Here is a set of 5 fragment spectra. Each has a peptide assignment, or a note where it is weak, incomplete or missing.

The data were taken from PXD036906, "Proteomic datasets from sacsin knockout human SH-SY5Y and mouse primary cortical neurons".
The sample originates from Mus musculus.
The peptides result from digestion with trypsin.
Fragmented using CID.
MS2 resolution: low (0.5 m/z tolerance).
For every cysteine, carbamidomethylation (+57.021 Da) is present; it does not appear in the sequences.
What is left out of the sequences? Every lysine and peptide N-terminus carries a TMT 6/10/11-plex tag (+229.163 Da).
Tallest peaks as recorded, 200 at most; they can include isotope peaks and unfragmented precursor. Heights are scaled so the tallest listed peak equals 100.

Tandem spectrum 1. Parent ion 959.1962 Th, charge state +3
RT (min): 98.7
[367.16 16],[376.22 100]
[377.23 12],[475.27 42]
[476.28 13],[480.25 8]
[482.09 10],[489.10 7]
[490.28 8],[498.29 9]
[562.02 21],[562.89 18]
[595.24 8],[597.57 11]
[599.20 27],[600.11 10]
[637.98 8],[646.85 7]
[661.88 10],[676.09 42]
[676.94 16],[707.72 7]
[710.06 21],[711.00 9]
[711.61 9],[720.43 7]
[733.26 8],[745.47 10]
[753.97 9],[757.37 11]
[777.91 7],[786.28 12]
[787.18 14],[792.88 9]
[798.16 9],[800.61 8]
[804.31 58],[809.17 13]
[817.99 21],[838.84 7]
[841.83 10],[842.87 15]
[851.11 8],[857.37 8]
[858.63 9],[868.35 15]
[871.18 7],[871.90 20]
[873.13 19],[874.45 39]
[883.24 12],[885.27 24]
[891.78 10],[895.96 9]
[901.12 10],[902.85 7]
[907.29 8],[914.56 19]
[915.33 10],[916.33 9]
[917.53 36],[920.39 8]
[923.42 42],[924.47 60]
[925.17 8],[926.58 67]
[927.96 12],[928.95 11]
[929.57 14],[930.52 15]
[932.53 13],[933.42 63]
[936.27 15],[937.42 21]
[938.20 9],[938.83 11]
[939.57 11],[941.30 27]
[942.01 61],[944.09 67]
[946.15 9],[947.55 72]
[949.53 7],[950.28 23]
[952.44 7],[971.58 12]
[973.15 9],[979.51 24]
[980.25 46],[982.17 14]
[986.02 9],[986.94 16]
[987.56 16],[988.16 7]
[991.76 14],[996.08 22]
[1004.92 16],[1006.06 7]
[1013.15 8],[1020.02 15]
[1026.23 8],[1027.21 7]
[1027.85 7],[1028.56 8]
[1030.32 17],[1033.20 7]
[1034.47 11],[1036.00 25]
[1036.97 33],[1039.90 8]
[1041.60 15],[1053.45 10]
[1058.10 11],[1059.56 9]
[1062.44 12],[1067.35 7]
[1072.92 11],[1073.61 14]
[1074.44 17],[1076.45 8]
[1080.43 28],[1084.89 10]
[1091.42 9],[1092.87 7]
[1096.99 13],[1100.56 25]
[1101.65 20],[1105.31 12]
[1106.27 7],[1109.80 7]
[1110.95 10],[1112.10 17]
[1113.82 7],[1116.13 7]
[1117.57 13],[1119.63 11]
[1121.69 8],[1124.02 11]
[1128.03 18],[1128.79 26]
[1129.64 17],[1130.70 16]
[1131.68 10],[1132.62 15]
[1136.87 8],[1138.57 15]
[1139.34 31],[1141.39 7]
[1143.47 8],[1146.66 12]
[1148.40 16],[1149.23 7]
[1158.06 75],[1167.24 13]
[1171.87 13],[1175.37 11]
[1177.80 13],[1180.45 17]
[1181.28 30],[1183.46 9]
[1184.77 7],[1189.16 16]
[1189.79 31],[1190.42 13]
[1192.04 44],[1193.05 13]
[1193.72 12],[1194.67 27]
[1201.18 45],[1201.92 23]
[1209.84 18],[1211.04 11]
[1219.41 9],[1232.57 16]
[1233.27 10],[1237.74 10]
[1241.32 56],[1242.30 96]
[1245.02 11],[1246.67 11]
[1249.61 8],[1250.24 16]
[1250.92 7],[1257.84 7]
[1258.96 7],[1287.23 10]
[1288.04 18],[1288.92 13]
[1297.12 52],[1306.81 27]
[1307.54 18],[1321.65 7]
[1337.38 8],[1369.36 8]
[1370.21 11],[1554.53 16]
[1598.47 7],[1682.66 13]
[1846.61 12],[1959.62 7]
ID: none found

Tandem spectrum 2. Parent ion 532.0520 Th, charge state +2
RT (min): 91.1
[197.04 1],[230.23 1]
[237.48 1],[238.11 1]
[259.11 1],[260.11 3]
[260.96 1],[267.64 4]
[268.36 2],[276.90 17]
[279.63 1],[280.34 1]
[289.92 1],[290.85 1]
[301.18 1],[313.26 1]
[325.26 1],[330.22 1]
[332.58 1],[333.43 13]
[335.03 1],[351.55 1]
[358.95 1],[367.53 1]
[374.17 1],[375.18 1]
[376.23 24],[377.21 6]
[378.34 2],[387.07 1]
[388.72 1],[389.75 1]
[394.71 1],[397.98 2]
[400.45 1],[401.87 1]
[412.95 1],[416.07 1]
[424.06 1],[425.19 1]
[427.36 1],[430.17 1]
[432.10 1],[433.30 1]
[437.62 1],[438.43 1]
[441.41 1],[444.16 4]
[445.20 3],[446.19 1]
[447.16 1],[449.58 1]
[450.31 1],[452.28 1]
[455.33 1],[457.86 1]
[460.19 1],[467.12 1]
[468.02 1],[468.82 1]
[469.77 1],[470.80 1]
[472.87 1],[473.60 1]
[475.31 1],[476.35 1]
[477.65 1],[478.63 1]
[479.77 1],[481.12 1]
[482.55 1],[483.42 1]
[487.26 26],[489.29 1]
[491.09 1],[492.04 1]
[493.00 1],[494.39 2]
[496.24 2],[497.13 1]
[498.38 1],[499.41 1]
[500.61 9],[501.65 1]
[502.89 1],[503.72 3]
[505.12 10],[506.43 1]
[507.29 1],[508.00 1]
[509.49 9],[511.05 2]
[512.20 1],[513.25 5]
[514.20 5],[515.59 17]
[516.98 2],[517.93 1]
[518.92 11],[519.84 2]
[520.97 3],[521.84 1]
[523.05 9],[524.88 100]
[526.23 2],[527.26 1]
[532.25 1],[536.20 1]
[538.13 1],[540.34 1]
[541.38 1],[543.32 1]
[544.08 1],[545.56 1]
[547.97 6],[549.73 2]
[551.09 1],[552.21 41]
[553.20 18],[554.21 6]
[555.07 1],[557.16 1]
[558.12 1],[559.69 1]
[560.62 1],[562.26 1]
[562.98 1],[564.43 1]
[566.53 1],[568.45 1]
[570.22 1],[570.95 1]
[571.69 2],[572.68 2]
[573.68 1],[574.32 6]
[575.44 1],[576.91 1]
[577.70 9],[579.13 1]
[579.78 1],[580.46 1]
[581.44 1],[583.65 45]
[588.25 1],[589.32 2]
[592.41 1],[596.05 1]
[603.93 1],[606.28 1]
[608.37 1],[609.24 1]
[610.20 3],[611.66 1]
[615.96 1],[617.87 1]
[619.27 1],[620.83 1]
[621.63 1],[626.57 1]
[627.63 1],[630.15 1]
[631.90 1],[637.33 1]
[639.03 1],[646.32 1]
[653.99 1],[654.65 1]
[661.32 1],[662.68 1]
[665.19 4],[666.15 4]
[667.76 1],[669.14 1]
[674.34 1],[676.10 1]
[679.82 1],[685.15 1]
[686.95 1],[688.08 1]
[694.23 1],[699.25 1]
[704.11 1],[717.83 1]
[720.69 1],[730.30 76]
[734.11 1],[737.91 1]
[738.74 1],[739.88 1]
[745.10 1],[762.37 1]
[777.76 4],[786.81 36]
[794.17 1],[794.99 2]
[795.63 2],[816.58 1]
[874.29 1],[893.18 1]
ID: no peptide assigned

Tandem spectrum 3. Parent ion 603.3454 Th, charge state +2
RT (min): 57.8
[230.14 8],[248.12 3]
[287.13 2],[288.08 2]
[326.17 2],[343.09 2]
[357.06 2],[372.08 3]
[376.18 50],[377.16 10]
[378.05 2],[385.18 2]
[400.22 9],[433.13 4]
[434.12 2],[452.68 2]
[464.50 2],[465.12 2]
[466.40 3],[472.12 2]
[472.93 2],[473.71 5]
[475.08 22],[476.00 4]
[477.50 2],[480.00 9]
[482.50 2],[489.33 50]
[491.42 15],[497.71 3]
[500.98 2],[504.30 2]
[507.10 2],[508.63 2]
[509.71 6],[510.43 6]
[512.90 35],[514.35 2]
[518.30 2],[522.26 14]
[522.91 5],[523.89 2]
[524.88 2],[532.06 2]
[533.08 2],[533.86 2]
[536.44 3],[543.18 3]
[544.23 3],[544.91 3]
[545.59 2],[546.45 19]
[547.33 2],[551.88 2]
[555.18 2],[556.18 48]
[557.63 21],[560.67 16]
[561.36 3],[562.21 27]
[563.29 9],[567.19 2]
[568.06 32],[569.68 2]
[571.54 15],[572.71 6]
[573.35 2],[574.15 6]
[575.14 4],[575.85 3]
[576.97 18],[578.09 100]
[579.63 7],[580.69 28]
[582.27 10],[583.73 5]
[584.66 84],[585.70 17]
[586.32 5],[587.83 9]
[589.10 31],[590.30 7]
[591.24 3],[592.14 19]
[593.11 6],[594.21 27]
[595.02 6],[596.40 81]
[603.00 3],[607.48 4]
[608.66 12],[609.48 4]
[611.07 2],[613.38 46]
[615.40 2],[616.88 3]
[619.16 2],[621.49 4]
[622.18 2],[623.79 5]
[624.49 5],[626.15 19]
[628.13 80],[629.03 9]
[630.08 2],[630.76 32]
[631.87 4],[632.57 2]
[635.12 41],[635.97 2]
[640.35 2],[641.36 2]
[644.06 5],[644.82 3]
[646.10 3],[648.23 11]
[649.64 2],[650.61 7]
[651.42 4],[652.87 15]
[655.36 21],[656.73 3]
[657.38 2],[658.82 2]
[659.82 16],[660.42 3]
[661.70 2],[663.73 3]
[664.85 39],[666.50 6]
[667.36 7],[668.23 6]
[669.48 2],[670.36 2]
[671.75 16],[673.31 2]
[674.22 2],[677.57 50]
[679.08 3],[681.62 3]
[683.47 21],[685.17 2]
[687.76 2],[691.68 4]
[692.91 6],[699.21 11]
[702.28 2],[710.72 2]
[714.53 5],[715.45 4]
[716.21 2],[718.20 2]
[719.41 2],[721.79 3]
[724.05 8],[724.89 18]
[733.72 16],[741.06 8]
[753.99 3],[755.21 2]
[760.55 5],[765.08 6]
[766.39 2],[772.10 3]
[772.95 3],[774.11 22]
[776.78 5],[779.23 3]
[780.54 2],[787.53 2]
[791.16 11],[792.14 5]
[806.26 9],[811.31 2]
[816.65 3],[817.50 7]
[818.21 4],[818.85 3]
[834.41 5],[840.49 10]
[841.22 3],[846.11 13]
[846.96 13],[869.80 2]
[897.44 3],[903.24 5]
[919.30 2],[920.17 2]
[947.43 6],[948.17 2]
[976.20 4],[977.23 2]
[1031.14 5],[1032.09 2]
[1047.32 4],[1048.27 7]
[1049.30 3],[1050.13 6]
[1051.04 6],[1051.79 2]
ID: GIIDAFGQR (uncertain, 50%)
Annotation:
a2 372.08
b2 400.22
y5 578.09
parent-18^2 594.21
b4 628.13
b4 iso1 629.03
b5 699.21
y7 806.26
b6 846.11
b7 903.24
y8 919.30

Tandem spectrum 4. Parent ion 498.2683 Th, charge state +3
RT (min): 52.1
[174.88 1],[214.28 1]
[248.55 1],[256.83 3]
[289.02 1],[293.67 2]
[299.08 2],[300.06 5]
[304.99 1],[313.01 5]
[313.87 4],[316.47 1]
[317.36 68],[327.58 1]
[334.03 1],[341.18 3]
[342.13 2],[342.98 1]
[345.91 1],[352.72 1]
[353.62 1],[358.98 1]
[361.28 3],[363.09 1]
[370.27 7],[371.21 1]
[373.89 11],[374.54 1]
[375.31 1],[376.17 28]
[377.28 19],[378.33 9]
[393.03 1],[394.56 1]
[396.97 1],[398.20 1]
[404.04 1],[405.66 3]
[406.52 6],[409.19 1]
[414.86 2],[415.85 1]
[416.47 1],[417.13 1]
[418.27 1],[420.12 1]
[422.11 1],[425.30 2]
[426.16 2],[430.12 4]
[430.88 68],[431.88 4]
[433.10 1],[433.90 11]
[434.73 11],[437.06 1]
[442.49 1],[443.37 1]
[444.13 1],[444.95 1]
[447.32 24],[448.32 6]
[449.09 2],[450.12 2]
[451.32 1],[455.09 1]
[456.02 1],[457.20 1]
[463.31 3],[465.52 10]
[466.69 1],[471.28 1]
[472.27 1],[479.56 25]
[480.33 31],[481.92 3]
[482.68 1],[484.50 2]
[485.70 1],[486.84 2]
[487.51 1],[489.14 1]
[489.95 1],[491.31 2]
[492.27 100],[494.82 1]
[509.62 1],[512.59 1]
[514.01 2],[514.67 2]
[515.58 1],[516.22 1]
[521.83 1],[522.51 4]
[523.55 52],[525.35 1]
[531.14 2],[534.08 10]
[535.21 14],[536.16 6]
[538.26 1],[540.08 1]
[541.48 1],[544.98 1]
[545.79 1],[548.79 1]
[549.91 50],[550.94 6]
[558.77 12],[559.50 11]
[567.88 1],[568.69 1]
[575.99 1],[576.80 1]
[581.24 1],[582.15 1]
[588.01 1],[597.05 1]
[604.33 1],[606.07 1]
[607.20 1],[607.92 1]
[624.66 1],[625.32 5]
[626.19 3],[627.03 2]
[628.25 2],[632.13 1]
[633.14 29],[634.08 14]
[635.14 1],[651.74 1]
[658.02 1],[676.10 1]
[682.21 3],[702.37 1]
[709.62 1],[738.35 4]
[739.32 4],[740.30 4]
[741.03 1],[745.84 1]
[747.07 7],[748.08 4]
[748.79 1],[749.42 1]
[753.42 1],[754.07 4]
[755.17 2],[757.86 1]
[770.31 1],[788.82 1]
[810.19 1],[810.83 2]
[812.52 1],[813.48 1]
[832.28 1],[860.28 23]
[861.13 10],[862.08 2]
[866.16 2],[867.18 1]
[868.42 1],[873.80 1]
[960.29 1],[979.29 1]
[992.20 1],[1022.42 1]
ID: DECLLPCK (uncertain, 50%)
Annotation:
y3^2 or b3^2 317.36
y4^2 or b4^2 373.89
y1 376.17
y5^2 430.12
b5^2 430.88
b6^2 479.56
parent-18^3 492.27
b7-18^2 549.91
b7^2 559.50
y3 633.14
b4 747.07
b4 iso1 748.08
b5 860.28
b5 iso1 861.13

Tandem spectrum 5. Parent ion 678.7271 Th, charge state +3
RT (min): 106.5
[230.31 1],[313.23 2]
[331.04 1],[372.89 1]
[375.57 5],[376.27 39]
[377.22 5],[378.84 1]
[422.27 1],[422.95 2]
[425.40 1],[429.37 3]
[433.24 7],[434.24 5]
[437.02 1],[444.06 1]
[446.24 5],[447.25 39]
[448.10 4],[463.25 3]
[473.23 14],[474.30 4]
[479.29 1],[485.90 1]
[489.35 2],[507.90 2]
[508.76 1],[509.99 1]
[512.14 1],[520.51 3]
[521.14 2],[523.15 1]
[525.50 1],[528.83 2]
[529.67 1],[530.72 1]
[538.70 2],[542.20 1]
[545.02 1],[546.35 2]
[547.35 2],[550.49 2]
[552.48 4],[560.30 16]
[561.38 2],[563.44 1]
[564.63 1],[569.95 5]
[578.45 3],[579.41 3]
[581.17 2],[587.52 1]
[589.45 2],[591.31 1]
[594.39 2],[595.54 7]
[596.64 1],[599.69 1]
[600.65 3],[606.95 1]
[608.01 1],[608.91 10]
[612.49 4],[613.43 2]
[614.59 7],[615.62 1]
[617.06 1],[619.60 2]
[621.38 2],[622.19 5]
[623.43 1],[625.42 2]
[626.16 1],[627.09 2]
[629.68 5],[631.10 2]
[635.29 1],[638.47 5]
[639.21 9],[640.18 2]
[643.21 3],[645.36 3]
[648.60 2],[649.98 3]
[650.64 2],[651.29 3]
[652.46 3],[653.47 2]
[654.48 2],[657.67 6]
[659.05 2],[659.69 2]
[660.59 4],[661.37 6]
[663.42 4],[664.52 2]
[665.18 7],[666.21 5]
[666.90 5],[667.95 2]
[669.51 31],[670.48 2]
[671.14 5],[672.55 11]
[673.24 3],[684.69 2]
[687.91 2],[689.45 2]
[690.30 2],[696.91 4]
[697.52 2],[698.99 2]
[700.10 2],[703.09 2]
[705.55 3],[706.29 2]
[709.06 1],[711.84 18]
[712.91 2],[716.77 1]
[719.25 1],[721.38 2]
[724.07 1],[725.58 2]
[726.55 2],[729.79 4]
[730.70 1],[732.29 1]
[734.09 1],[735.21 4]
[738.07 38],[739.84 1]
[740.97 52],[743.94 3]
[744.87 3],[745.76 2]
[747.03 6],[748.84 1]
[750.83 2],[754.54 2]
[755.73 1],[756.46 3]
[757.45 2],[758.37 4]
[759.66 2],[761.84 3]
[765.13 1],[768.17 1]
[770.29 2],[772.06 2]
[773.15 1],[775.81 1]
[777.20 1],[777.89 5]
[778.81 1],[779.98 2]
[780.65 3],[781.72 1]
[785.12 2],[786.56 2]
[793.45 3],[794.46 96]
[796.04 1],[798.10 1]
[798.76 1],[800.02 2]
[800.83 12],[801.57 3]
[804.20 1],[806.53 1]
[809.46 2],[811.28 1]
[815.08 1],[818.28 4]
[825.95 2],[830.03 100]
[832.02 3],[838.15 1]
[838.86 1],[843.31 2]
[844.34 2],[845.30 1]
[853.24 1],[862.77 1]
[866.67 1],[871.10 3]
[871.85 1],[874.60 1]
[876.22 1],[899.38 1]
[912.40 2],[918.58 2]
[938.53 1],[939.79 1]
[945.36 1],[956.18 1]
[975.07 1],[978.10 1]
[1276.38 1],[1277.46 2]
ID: SHFLEIFLEELAK (favoured, 65%)
Annotation:
y1 376.27
y1 iso1 377.22
y2 447.25
y2 iso1 448.10
y3 560.30
y3 iso1 561.38
b8^2 608.91
b10^2 738.07
b11^2 794.46
b12^2 830.03